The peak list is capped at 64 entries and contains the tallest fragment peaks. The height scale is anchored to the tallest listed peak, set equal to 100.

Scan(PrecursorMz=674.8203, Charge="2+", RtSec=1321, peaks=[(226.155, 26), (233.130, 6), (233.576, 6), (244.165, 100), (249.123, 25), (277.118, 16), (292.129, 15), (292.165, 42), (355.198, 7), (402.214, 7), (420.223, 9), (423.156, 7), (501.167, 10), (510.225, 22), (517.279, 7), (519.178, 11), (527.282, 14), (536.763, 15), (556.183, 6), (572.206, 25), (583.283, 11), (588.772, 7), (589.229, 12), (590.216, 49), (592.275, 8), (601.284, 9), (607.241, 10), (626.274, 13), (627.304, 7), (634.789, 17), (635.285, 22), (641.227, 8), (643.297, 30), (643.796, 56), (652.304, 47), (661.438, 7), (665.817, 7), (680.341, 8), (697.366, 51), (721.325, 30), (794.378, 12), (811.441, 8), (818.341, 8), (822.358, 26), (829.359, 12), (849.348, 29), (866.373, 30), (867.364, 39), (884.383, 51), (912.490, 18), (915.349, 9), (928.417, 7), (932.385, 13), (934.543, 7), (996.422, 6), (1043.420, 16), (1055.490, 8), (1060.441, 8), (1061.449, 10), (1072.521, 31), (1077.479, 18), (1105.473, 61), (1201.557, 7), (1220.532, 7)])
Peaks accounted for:
y2 244.165
y5 527.282
y7 811.441
y8 912.490
y9 1072.521
y9++ 536.763
y10 1201.557
y10++ 601.284
b2 277.118
b6 822.358
b9 1105.473
y2-H2O 226.155
y3-H2O 355.198
y9-NH3 1055.490
y10-H2O++ 592.275
a2 249.123
a9 1077.479
precursor-H2O++ 665.817
Leading candidate: FEC(+57.02)TQRPGEPK
Confidence in the match: 99%
Other candidates: none
Molecular formula: C57H89N17O19S; Theoretical neutral mass: 1347.6241 Da; Error: +1.4 ppm; Explained intensity: 33%; From protein: Uncharacterized protein (CTHT_0055120, G0SBX3); Protein positions: 255-265; Stretches of unproven order: Q5-R6, P7-E9, P10-K11

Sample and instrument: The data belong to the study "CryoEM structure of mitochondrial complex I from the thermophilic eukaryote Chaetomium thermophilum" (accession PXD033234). Material from Thermochaetoides thermophila was analysed. Sample conditions: material: purified mitochondrial complex I. Protein cleavage by trypsin. The measurements used Orbitrap Fusion Lumos as the mass spectrometer and HCD for fragmentation.